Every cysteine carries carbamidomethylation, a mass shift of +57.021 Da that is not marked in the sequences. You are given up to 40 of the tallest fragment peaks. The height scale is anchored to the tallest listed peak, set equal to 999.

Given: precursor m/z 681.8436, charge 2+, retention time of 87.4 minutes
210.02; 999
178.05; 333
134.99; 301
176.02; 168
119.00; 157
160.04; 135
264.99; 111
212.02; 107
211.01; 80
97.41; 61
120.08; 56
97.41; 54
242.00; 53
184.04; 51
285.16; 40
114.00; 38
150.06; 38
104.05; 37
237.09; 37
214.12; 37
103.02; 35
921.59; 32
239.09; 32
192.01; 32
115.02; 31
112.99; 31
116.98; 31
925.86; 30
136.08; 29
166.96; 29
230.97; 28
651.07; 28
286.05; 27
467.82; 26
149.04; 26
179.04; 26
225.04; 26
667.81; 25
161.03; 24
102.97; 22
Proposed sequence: VNAVNPTVVMTSM
Estimated confidence: 40%
Observed mass: 1361.673 Da
Interpreted peaks: 104.05 is Imm-M | 150.06 is y1 | 214.12 is b2 | 237.09 is y2 | 285.16 is b3

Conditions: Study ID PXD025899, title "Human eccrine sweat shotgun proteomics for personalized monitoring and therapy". Material from Homo sapiens was analysed. The sample: run type: pooled QC. Peptides were produced with trypsin as the protease. Acquired on Q Exactive Plus with HCD.